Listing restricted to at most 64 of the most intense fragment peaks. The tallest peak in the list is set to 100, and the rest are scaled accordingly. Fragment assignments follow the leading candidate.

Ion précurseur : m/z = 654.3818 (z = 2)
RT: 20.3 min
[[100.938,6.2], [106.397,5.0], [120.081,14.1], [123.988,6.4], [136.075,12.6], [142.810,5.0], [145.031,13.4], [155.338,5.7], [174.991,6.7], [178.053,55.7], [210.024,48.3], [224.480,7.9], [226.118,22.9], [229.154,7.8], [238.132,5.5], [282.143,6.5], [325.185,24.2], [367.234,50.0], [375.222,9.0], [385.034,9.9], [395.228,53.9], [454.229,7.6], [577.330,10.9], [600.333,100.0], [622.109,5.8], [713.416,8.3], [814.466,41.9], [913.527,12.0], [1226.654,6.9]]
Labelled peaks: y3 at 375.222; y5 at 600.333; y6 at 713.416; y7 at 814.466; y8 at 913.527; b3 at 282.143; b4 at 395.228; b6-H2O at 577.330; a4 at 367.234; internal-PQ at 226.118; internal-PQV at 325.185; internal-PQVE at 454.229
Ranked matches: {"[Gln->pyro-Glu]-QGLLVTIPQVEK": "99%"}
Chemical formula: C60H102N14O18
Theoretical neutral mass: 1306.7497 Da
Precursor error: -0.5 ppm
Bond coverage: 6 of 11
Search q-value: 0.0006
Organism: Dictyostelium discoideum
Measured neutral mass: 1306.749 Da

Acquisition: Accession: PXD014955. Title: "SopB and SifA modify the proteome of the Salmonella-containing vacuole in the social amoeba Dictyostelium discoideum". The study covers Dictyostelium discoideum and Salmonella enterica subsp. enterica serovar Typhimurium str. 14028S. Sample details: fraction: gel slice 1. Protease: trypsin. Mass spectrometer Q Exactive, fragmentation HCD.